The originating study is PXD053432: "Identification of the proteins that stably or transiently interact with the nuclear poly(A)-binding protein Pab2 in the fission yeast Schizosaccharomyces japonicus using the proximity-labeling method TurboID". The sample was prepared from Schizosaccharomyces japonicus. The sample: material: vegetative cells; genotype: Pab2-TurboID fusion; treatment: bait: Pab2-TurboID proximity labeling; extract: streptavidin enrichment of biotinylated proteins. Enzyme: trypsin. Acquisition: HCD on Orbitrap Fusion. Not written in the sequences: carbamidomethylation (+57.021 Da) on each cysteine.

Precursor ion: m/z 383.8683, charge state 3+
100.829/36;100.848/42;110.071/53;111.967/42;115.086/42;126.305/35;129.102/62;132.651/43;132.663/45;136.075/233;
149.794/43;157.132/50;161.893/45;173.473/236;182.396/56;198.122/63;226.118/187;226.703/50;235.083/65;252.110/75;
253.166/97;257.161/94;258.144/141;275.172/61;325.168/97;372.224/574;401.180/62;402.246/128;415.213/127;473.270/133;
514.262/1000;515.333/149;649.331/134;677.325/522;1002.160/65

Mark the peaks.
129.102 (y_1-H2O+), 136.075 (imm. Y), 198.122 (int. PQ-CO), 226.118 (int. PQ), 253.166 (b_2-NH3+), 257.161 (y_2-H2O+), 258.144 (y_2-NH3+), 275.172 (y_2+), 372.224 (y_3+), 401.180 (int. RED), 473.270 (y_4+), 514.262 (b_4+), 649.331 (a_5+), 677.325 (b_5+)

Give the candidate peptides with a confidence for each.
IREDYTPQK - near certain, 99%